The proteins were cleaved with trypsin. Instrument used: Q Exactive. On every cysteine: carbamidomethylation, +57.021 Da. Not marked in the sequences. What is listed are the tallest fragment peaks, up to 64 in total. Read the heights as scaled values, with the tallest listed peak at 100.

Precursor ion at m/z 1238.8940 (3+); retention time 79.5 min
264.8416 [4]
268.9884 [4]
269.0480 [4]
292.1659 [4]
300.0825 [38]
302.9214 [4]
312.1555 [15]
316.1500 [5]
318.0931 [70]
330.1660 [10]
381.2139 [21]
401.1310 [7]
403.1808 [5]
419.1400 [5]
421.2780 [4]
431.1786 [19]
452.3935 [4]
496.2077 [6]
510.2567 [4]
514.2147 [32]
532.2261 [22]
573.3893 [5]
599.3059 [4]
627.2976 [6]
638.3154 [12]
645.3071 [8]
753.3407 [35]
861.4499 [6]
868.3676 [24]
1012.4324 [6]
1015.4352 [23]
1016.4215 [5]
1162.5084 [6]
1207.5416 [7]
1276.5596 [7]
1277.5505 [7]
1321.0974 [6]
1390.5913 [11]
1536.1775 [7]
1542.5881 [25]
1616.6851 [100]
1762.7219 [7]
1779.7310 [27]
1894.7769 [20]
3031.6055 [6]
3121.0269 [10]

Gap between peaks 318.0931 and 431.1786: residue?
Gap: 113.0855 | Match: leucine or isoleucine (L/I) | Residue mass: 113.0841

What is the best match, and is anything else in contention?
DSDLTLDSLDNLNLYKDYPENNFFDDQEFSK
Assignment confidence: secure

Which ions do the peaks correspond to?
1616.6851 -> y13+, 318.0931 -> b3+, 300.0825 -> b3-H2O+, 753.3407 -> y6+, 514.2147 -> b5-H2O+, 868.3676 -> y7+, 1015.4352 -> y8+, 532.2261 -> b5+, 381.2139 -> y3+, 1894.7769 -> y15+, 431.1786 -> b4+, 312.1555 -> internal DLT-H2O, 638.3154 -> y5+, 1390.5913 -> y11+, 330.1660 -> internal DLT, 645.3071 -> b6+, 1762.7219 -> y14-NH3+, 1276.5596 -> y10+, 1162.5084 -> y9+, 627.2976 -> b6-H2O+, 316.1500 -> internal SDL, 403.1808 -> a4+, 292.1659 -> internal YK, 510.2567 -> y4+

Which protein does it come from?
Diguanylate cyclase (GGDEF) domain protein (FUT82_10850, A0A0B7GT23, Treponema phagedenis), residues 232 to 262.

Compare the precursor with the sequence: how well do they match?
The calculated m/z is 1238.8917, so the error is +1.8 ppm.